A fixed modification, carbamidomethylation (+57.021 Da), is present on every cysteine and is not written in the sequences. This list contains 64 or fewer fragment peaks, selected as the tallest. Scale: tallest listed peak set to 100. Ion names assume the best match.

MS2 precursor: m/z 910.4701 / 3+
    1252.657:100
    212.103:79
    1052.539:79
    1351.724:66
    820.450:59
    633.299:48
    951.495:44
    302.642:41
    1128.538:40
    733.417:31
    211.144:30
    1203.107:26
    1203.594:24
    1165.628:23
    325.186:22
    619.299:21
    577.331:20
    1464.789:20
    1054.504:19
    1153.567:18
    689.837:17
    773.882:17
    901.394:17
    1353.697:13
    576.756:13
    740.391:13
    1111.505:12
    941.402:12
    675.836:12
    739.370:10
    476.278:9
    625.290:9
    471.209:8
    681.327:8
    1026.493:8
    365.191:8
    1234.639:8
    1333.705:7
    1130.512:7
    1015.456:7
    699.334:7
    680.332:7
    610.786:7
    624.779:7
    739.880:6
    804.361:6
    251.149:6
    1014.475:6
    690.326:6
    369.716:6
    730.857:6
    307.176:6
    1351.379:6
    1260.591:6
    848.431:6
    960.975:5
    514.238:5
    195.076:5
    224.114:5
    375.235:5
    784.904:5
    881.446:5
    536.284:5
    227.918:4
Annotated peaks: 375.235: y3, 476.278: y4, 577.331: y5, 733.417: y7, 820.450: y8, 951.495: y9, 1052.539: y10, 1165.628: y11, 1252.657: y12, 1351.724: y13, 1464.789: y14, 1203.107: y22 2+, 211.144: b2, 325.186: b3, 536.284: b5, 699.334: b6, 901.394: b8, 1014.475: b9, 1128.538: b10, 633.299: b11 2+, 689.837: b12 2+, 739.370: b13 2+, 1234.639: y12-H2O, 1333.705: y13-H2O, 307.176: b3-H2O, 681.327: b6-H2O, 1111.505: b10-NH3, 624.779: b11-NH3 2+, 730.857: b13-NH3 2+, 773.882: b14-H2O 2+, 881.446: b16-NH3 2+, 212.103: int(PN), 251.149: int(HL), 365.191: int(LNH)
Ranking: {"LPNPNYSDLNHLVSLTMSGVTTSLR": "almost certain, 99%"}
Mods: none
Formula: C118H193N33O39S
Error: +1.1 ppm
Intensity explained: 73%
Bond coverage: 18 of 24
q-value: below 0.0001
Protein match: Tubulin beta-3 chain (TUB-3, Q9NFZ5)
Location: 217-241
Measured neutral mass: 2728.388 Da

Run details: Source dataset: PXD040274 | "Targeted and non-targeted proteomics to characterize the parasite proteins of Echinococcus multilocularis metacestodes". The sample was taken from Echinococcus multilocularis. The sample: material: metacestode vesicle tissue; method: nanoLC C18, Q Exactive, data-dependent label-free. Cleaved with trypsin. The fragments were produced by HCD.